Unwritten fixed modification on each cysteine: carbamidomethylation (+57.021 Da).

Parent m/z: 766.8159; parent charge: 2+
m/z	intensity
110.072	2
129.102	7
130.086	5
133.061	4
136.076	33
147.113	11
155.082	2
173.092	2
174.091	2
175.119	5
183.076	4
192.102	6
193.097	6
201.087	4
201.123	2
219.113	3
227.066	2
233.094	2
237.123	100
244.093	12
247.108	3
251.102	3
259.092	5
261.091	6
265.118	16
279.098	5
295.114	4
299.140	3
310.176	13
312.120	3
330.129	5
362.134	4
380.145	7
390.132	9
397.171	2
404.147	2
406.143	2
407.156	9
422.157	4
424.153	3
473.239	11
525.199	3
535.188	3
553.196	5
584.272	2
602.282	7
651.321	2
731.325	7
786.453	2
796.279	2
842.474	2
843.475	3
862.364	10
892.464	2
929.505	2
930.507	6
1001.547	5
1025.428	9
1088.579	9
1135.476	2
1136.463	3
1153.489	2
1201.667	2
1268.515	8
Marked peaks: {"y1 +K": 147.113, "y2 +Y": 310.176, "y3 +Y": 473.239, "y4 +E": 602.282, "y5 +E": 731.325, "y6 +M": 862.364, "y7 +Y": 1025.428, "y8 +Q": 1153.489, "y9 +D": 1268.515, "b2 +TY": 265.118, "b3 +D": 380.145, "y1-18": 129.102, "y1-17": 130.086, "y4-18": 584.272, "y8-18": 1135.476, "y8-17": 1136.463, "b2-18": 247.108, "b3-18": 362.134, "a2": 237.123, "int ME-28": 233.094, "int DQ": 244.093, "int YD-28": 251.102, "int EE": 259.092, "int ME": 261.091, "int YD": 279.098, "int YM": 295.114, "int MEE": 390.132, "int EEY-18": 404.147, "int YME-18": 406.143, "int YDQ": 407.156, "int EEY": 422.157, "int YME": 424.153, "int YMEE": 553.196, "imm. Y": 136.076}
Proposed sequence: TYDQYMEEYYK, probability 0.99
Mods: none
Precursor error: -0.3 ppm
Intensity explained: 77%

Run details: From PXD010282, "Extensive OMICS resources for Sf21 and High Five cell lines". The study covers Spodoptera frugiperda and Trichoplusia ni. Conditions of this sample: strain: Sf21; material: cells; extract: tryptic peptides, high pH reversed-phase prefractionated; method: MaxQuant Andromeda peak list, HCD FTMS. Proteins were digested with trypsin. Note that fragments of known charge are reported as if singly charged.